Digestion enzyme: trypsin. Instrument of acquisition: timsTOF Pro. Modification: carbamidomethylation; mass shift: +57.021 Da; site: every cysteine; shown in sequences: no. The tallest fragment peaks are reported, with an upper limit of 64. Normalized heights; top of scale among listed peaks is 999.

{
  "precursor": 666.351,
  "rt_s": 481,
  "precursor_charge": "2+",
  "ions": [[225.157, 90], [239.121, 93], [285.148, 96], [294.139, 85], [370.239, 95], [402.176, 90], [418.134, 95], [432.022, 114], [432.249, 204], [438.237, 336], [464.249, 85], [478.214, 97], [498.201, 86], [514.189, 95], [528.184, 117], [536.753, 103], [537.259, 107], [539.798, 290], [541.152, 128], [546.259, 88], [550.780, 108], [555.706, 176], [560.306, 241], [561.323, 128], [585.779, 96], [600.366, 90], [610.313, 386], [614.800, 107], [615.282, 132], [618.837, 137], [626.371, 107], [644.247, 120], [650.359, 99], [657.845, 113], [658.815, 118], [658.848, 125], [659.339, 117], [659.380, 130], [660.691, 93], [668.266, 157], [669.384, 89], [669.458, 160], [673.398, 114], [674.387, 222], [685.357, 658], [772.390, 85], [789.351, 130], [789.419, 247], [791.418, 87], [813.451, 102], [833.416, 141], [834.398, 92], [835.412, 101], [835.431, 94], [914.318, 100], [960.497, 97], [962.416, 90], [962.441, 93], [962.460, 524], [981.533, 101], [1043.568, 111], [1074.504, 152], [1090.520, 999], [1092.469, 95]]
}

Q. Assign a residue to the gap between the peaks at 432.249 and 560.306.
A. gap=128.057; residue=glutamine (Q); residue mass=128.059

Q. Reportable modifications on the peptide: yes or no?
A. No modifications to list.

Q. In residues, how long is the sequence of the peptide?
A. The peptide has 11 residues.

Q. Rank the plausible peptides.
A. LKQECLQVTGR
Posterior probability: 0.99

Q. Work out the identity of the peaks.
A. 225.157: b(2)-NH3; 370.239: b(3); 402.176: int(CLQ); 418.134: int(QEC); 432.249: y(4); 536.753: y(9)-H2O^2; 537.259: y(9)-H2O^2+i; 550.780: b(9)^2; 560.306: y(5); 772.390: b(6); 833.416: y(7); 962.460: y(8); 1090.520: y(9)

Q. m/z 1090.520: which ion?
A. mz=1090.520; ion=y(9); description=the last 9 residues (QECLQVTGR), charge 1+

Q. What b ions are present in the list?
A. b3, b6 and b9.

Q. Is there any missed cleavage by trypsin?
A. 1 in total, after K2.

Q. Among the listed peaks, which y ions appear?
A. y4, y5, y7, y8 and y9.